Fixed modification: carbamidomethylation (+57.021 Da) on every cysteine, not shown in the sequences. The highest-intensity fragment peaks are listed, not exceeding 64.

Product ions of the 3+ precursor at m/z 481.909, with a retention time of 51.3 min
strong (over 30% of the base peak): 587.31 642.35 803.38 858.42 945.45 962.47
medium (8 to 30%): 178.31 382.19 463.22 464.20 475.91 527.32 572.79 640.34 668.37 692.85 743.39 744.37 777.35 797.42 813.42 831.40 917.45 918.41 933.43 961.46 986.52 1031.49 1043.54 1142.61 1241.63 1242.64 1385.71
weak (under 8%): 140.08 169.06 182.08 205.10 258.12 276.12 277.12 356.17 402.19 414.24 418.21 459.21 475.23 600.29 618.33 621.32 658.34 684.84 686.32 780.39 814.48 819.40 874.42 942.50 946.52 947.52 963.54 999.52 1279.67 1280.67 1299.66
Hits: {"EGLPLDTDKGVHY": "almost certain"}
Molecular formula: C64H98N16O22; Calculated mass: 1442.7042 Da; Matched intensity: 48%; Bonds covered: 11 of 12; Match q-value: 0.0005; Source protein: Dystroglycan 1 (DAG1, Q14118); Location: 118-130; Organism: Homo sapiens; Observed mass: 1442.705 Da; Stretches of unproven order: E1-G2
Interpreted peaks:
169.06	b_2-18
182.08	y_1
382.19	y_10^3
402.19	z_3
414.24	c_4
418.21	y_3
459.21	z_4
475.23	y_4
475.91	precursor-18^3
527.32	c_5
572.79	y_10^2
587.31	z_5
621.32	z_11^2
640.34	c_12^2
642.35	c_6
743.39	c_7
803.38	z_7
819.40	y_7
858.42	c_8
918.41	z_8
986.52	c_9
1031.49	z_9
1043.54	c_10
1142.61	c_11
1241.63	z_11
1242.64	z_11+1
1279.67	c_12
1299.66	z_12+1

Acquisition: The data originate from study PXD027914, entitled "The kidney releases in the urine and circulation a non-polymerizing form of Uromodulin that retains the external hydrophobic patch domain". The material is from Homo sapiens. Recorded for this sample: method: Orbitrap Fusion Lumos, chymotrypsin digest, EThcD. The protease used was chymotrypsin. Ion dissociation was performed by EThcD.